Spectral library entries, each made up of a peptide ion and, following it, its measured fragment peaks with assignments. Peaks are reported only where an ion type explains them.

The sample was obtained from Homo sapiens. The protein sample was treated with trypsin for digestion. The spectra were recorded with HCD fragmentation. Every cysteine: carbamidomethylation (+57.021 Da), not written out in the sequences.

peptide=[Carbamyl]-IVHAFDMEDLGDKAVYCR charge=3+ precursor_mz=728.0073
120.080 : 13 <imm F>
129.102 : 97 <a1>
157.097 : 34 <b1>
175.119 : 26 <y1>
181.108 : 21 <HA-28 internal>
209.103 : 45 <HA internal>
237.134 : 22 <VH internal>
308.171 : 13 <VHA internal>
334.139 : 27 <AFD internal>
335.148 : 11 <y2>
376.117 : 15 <DME internal>
393.223 : 39 <b3>
464.260 : 18 <b4>
471.198 : 12 <HAFD internal>
481.185 : 11 <y3-17>
484.733 : 11 <y8^2+>
491.144 : 12 <DMED internal>
498.212 : 51 <y3>
541.276 : 40 <y9^2+>
597.280 : 55 <y4>
642.953 : 20 <y16^3+>
668.317 : 100 <y5>
726.356 : 20 <b6>
796.413 : 46 <y6>
859.874 : 23 <y14^2+>
895.393 : 26 <y15^2+>
911.443 : 15 <y7>
963.922 : 18 <y16^2+>
968.458 : 75 <y8>
1081.547 : 29 <y9>
1196.570 : 25 <y10>
Match probability: 99%

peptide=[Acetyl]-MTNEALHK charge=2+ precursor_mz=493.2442
110.072 : 67 <imm H>
129.103 : 39 <y1-18>
130.087 : 27 <y1-17>
146.064 : 66 <a1>
147.113 : 46 <y1>
174.059 : 46 <b1>
216.099 : 40 <TN internal>
251.151 : 10 <LH internal>
257.098 : 12 <b2-18>
266.162 : 17 <y2-18>
275.106 : 26 <b2>
284.172 : 57 <y2>
356.195 : 13 <y6^2+>
371.143 : 12 <b3-18>
397.259 : 13 <y3>
398.206 : 10 <y7-17^2+>
406.717 : 63 <y7^2+>
468.295 : 33 <y4>
484.240 : 33 <precursor-18^2+>
518.195 : 12 <b4>
597.340 : 53 <y5>
711.378 : 57 <y6>
795.405 : 27 <y7-17>
812.430 : 100 <y7>
Match probability: 99%

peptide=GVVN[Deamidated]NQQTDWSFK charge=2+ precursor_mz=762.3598
120.081 : 7 <imm F>
129.102 : 58 <a2>
130.086 : 11 <y1-17>
147.113 : 20 <y1>
157.097 : 53 <b2>
215.101 : 8 <VN[Deamidated] internal>
230.076 : 10 <N[Deamidated]N internal>
256.166 : 16 <b3>
294.180 : 28 <y2>
329.144 : 13 <VN[Deamidated]N internal>
358.134 : 6 <N[Deamidated]NQ internal>
381.213 : 60 <y3>
468.207 : 7 <b5-17>
511.736 : 7 <y8-17^2+>
567.292 : 58 <y4>
596.267 : 13 <b6-17>
626.265 : 7 <y10-17^2+>
675.806 : 15 <y11-17^2+>
682.317 : 36 <y5>
684.315 : 56 <y11^2+>
753.847 : 7 <precursor-17^2+>
783.364 : 72 <y6>
893.407 : 11 <y7-18>
894.397 : 25 <y7-17>
911.424 : 64 <y7>
1021.478 : 8 <y8-18>
1022.457 : 30 <y8-17>
1039.484 : 37 <y8>
1136.502 : 9 <y9-17>
1153.527 : 39 <y9>
1250.541 : 7 <y10-18>
1251.524 : 22 <y10-17>
1268.553 : 100 <y10>
1367.619 : 21 <y11>
Match probability: 99%